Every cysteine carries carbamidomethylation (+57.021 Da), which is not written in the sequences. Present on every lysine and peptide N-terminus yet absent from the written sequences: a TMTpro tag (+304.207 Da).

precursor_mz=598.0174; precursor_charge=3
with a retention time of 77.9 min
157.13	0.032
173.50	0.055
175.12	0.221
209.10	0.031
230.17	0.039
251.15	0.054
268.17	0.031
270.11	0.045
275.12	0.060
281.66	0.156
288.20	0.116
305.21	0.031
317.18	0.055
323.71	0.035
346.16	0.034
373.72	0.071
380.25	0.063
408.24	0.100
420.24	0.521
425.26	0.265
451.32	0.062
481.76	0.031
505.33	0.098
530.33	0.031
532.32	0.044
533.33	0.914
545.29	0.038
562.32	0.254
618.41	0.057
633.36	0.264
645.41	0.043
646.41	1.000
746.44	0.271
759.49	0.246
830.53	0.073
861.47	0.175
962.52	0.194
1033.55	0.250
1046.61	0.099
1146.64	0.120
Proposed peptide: DIILATDLAHHLR, very strong
PTMs: only the fixed ones; Molecular formula: C74[13C]7H135N21[15N]2O22; Error: -1.3 ppm; Protein's organism: Rattus norvegicus; Measured neutral mass: 1791.030 Da; Stretches of unproven order: none
Peak identities: 175.12 (y1), 209.10 (internal-AH), 251.15 (internal-HL), 275.12 (internal-HH), 281.66 (y4++), 288.20 (y2), 305.21 (whole tag), 317.18 (y5++), 346.16 (internal-AHH), 373.72 (y6++), 408.24 (y3-NH3), 420.24 (b1), 425.26 (y3), 481.76 (y8++), 505.33 (a2), 533.33 (b2), 545.29 (y4-NH3), 562.32 (y4), 618.41 (a3), 633.36 (y5), 646.41 (b3), 746.44 (y6), 759.49 (b4), 830.53 (b5), 861.47 (y7), 962.52 (y8), 1033.55 (y9), 1046.61 (b7), 1146.64 (y10)

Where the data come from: Sample from Rattus norvegicus. Sample conditions: material: whole brain. The digestion used trypsin. Instrument: Orbitrap Fusion, HCD.